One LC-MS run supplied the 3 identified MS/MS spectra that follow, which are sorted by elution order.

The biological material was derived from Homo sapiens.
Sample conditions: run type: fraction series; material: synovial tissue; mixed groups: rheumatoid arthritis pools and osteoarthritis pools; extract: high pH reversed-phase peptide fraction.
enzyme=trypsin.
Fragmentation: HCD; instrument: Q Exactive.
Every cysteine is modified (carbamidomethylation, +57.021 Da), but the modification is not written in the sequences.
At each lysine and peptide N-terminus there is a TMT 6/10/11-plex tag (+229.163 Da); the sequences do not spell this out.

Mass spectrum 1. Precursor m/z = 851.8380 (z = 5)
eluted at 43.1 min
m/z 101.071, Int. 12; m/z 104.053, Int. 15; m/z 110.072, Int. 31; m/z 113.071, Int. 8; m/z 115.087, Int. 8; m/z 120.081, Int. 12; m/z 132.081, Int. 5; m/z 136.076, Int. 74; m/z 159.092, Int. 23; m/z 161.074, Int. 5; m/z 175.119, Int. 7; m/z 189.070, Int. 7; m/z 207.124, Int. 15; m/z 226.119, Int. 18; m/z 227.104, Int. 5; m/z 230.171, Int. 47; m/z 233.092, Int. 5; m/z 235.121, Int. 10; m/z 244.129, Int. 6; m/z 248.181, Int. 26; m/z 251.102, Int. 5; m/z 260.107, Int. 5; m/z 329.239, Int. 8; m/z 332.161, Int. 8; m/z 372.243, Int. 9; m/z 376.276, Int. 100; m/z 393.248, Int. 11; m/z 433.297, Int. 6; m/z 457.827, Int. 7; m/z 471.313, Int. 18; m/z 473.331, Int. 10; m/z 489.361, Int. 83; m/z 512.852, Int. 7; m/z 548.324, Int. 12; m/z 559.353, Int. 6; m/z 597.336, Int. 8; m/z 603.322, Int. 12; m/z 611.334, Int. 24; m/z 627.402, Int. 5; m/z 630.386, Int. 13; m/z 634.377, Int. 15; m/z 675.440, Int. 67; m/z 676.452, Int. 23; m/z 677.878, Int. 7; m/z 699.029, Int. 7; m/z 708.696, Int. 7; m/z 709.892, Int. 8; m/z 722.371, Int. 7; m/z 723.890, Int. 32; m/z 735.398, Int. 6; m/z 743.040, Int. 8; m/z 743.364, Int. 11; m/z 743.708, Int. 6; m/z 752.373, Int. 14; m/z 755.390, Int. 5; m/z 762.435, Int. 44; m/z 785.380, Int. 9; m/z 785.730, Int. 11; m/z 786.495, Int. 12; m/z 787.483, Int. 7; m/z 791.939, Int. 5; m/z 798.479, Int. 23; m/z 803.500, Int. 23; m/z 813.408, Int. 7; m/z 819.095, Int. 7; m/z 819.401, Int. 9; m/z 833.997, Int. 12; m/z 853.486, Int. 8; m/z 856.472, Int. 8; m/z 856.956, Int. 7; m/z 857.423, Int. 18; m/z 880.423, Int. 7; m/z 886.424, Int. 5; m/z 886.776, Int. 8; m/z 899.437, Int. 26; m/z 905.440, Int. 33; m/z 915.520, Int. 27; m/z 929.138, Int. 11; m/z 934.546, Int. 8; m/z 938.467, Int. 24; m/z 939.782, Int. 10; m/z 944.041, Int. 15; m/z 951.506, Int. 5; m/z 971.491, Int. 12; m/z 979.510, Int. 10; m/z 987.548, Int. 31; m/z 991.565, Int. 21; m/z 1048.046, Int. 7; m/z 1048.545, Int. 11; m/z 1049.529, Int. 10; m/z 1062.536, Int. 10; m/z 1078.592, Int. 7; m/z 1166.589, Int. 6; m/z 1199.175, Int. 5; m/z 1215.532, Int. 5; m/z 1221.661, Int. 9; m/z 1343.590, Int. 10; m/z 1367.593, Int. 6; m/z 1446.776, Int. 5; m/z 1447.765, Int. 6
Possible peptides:
  AAVYQPQPHPQPPPYGHCVTDSGVVYSVGMQWLK via the M+3 peak | 99%
Ion assignments: 376.276 (y1), 489.361 (y2), 675.440 (y3), 803.500 (y4), 934.546 (y5), 991.565 (y6), 372.243 (b2), 471.313 (b3), 634.377 (b4), 762.435 (b5), 987.548 (b7), 1221.661 (b9), 611.334 (b9²⁺), 1446.776 (b11), 723.890 (b11²⁺), 979.510 (b16²⁺), 1048.046 (b17²⁺), 699.029 (b17³⁺), 752.373 (b18³⁺), 857.423 (b21³⁺), 886.424 (b22³⁺), 905.440 (b23³⁺), 938.467 (b24³⁺), 971.491 (b25³⁺), 161.074 (int GM-CO), 189.070 (int GM), 207.124 (int PH-CO), 226.119 (int QP), 233.092 (int YS-H2O), 235.121 (int PH), 244.129 (int SGV), 251.102 (int YS), 260.107 (int CV), 101.071 (imm(Q)), 104.053 (imm(M)), 110.072 (imm(H)), 136.076 (imm(Y)), 159.092 (imm(W)), 230.171 (intact tag), 1048.545 (b17²⁺ 13C)

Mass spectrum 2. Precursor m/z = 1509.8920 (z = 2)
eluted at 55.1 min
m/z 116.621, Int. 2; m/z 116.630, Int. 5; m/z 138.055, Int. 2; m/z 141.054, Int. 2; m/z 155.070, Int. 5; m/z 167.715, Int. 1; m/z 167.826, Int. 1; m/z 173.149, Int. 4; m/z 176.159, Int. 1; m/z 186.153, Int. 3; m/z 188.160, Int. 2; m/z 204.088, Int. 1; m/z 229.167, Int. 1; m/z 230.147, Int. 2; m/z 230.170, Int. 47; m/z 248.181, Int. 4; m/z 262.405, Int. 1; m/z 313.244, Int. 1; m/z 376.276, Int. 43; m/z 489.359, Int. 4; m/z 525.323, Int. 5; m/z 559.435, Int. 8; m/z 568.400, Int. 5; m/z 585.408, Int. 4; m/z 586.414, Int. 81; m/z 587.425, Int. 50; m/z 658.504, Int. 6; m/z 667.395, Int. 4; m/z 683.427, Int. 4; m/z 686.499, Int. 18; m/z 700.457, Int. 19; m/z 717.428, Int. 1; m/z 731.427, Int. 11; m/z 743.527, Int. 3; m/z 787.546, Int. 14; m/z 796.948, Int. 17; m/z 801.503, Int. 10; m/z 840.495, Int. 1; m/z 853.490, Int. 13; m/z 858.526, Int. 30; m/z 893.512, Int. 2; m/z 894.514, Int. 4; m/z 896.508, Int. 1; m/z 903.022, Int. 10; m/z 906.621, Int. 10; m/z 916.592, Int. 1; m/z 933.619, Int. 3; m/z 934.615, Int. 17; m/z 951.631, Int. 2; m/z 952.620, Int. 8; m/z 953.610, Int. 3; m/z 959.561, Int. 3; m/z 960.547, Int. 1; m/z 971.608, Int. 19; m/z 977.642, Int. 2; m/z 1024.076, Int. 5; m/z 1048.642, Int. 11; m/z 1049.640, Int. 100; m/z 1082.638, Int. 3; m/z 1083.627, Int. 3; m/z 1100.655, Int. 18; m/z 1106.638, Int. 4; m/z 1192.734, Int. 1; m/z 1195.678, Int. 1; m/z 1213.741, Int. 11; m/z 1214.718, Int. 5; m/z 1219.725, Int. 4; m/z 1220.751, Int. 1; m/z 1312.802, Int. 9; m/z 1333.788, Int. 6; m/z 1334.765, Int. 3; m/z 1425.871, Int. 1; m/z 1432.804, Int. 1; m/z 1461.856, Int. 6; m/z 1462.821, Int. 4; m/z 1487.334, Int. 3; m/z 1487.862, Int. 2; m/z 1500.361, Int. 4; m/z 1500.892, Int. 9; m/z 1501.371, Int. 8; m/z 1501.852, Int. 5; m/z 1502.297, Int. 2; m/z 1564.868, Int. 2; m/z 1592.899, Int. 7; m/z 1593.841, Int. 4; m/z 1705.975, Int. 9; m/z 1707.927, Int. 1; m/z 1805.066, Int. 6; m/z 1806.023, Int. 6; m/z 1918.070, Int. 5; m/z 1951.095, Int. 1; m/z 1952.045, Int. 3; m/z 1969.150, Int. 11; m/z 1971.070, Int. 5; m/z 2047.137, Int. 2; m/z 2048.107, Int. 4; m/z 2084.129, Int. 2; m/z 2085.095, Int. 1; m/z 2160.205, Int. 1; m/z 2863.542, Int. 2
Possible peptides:
  KVTFN[Deamidated]GLNQMIVIELGTNPLK via the M+1 peak | 90%
Ion assignments: 376.276 (y1), 489.359 (y2), 586.414 (y3), 700.457 (y4), 801.503 (y5), 858.526 (y6), 971.608 (y7), 1100.655 (y8), 1213.741 (y9), 1312.802 (y10), 1425.871 (y11), 1969.150 (y16), 587.425 (b1), 686.499 (b2), 787.546 (b3), 934.615 (b4), 1049.640 (b5), 1333.788 (b8), 1461.856 (b9), 1592.899 (b10), 796.948 (b10²⁺), 1705.975 (b11), 853.490 (b11²⁺), 1805.066 (b12), 903.022 (b12²⁺), 959.561 (b13²⁺), 1024.076 (b14²⁺), 568.400 (y3-H2O), 683.427 (y4-NH3), 953.610 (y7-H2O), 1082.638 (y8-H2O), 1083.627 (y8-NH3), 916.592 (b4-H2O), 894.514 (b12-NH3²⁺), 559.435 (a1), 658.504 (a2), 906.621 (a4), 1500.892 (precursor-NH3²⁺), 230.170 (intact tag)

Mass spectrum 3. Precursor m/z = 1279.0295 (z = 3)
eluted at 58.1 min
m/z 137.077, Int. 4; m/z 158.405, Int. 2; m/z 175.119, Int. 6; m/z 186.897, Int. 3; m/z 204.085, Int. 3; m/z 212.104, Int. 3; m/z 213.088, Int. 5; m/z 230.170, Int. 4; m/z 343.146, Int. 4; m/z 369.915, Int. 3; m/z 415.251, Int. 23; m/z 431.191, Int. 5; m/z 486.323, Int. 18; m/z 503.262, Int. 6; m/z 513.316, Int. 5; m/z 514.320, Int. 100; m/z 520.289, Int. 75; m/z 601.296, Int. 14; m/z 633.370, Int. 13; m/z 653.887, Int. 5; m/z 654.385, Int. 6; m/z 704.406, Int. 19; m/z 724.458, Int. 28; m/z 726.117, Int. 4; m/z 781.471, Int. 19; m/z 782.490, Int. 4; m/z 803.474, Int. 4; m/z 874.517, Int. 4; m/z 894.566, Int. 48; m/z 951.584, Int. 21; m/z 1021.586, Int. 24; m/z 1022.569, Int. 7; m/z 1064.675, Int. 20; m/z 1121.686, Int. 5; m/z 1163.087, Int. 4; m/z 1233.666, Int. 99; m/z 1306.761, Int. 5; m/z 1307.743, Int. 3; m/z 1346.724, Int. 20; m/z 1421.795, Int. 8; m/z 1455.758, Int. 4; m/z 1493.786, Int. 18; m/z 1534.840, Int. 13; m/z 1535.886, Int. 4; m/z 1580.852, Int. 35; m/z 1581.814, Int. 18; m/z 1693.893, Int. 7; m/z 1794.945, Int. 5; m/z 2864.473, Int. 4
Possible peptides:
  GGAVPIGIGIGNADITEM[Oxidation]QTISFIPDFAVAIPTFR via the M+1 peak | 90%
Ion assignments: 175.119 (y1), 520.289 (y4), 633.370 (y5), 704.406 (y6), 803.474 (y7), 874.517 (y8), 1021.586 (y9), 1233.666 (y11), 1580.852 (y14), 415.251 (b3), 514.320 (b4), 724.458 (b6), 781.471 (b7), 894.566 (b8), 951.584 (b9), 1064.675 (b10), 1121.686 (b11), 1306.761 (b13), 1421.795 (b14), 503.262 (y4-NH3), 486.323 (a4), 213.088 (int PD), 431.191 (int PDFA), 601.296 (int PDFAVA), 230.170 (intact tag)